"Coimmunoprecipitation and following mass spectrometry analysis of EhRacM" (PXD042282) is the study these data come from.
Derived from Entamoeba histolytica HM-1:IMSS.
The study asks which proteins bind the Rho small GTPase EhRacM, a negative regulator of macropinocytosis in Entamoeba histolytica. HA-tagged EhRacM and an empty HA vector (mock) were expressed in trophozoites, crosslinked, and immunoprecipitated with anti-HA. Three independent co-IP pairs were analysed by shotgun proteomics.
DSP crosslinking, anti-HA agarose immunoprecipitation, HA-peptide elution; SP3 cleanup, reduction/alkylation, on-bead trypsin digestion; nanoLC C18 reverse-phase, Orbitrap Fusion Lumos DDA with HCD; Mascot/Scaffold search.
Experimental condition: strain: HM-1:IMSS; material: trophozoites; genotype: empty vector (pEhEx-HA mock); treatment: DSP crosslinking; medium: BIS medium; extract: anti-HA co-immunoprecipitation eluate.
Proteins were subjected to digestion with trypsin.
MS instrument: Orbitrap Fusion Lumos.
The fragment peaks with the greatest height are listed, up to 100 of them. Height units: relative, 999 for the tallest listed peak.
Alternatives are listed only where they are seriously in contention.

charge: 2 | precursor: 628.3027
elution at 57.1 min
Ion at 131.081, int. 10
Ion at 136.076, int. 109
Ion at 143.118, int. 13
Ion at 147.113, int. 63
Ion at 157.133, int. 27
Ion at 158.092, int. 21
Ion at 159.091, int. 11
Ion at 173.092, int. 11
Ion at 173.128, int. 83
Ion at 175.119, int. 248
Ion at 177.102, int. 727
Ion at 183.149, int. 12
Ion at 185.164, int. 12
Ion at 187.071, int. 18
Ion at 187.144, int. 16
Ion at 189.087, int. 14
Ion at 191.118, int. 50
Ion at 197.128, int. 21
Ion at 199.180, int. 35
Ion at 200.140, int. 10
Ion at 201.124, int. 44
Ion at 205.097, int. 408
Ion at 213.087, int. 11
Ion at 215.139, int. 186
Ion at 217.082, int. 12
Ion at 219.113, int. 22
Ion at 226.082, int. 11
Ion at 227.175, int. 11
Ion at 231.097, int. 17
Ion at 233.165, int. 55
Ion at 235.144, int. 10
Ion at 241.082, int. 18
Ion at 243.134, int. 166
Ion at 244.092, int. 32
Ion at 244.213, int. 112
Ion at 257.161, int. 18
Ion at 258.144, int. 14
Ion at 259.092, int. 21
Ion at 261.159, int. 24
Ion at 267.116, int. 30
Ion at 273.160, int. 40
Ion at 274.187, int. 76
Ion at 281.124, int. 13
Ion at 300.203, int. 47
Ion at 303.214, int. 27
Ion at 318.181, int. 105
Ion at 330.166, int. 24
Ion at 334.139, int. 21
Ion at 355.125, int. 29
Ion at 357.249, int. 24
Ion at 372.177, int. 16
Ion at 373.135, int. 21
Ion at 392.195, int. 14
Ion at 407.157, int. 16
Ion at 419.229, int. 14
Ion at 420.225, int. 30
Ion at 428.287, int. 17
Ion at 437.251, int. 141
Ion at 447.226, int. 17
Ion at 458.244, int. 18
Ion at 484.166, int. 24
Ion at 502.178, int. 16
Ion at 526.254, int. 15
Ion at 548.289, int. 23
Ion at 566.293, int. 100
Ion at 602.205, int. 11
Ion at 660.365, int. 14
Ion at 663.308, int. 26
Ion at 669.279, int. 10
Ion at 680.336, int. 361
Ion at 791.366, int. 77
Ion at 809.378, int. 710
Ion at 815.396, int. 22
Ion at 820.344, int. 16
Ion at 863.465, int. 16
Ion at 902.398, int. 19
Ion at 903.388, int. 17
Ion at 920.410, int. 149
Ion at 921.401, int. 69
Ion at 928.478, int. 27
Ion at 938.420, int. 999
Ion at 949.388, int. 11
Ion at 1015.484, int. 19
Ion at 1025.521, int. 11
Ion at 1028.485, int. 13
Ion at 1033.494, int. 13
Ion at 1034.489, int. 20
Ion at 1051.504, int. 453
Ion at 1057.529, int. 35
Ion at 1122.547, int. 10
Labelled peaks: 136.076: immonium Y | 158.092: y1-NH3 | 175.119: y1 | 177.102: a2 | 205.097: b2 | 215.139: int(LE-CO) | 226.082: int(EN-H2O) | 231.097: int(EE-CO) | 233.165: int(FL-CO) | 241.082: int(EE-H2O) | 243.134: int(LE) | 244.092: int(EN) | 257.161: y2-NH3 | 259.092: int(EE) | 261.159: int(FL) | 274.187: y2 | 318.181: b3 | 355.125: int(EEN-H2O) | 372.177: int(LEE) | 373.135: int(EEN) | 407.157: int(NEY) | 419.229: a4 | 420.225: y3-NH3 | 437.251: y3 | 447.226: b4 | 502.178: int(EENE) | 526.254: y8²⁺ | 566.293: y4 | 663.308: y5-NH3 | 680.336: y5 | 791.366: y6-H2O | 809.378: y6 | 920.410: y7-H2O | 921.401: y7-NH3 | 938.420: y7 | 1033.494: y8-H2O | 1051.504: y8
First choice: GFLEENEYVR
P(correct): 99%
Could also be: none found
Calculated monoisotopic mass: 1254.5881 Da
Error: +2.2 ppm
Matched intensity: 82%
Backbone bonds with an ion: 8 of 9
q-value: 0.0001
Protein's organism: Entamoeba histolytica
Order taken from the database: G1-F2